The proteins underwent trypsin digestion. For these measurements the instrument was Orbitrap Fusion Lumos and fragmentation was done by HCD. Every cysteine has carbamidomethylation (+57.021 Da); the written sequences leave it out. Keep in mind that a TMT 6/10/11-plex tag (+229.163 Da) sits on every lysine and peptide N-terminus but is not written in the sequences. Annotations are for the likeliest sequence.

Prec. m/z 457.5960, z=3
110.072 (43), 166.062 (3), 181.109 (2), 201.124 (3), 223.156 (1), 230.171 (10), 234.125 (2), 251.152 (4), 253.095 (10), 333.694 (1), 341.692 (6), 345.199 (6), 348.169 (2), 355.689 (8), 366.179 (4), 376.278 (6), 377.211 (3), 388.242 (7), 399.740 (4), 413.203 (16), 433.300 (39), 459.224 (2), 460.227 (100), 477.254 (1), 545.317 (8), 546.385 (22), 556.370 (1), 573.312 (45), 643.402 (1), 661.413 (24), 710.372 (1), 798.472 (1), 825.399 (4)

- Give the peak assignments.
  m/z 376.28: y1
m/z 433.30: y2
m/z 546.39: y3
m/z 661.41: y4
m/z 798.47: y5
m/z 399.74: y5^2+
m/z 345.20: b1
m/z 460.23: b2
m/z 573.31: b3
m/z 710.37: b4
m/z 355.69: b4^2+
m/z 825.40: b5
m/z 413.20: b5^2+
m/z 643.40: y4-18
m/z 545.32: a3
m/z 223.16: int IH-28
m/z 251.15: int IH
m/z 253.10: int HD
m/z 366.18: int DIH
m/z 110.07: imm. H
m/z 230.17: whole tag

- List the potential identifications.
  DDIHDIGK (confidence 99%)

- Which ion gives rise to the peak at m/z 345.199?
  That's b1 at m/z 345.199, in other words the first residue (D), charge 1+.

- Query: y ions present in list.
  y1, y2, y3, y4 and y5.

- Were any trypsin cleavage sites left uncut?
  Missed sites: 0.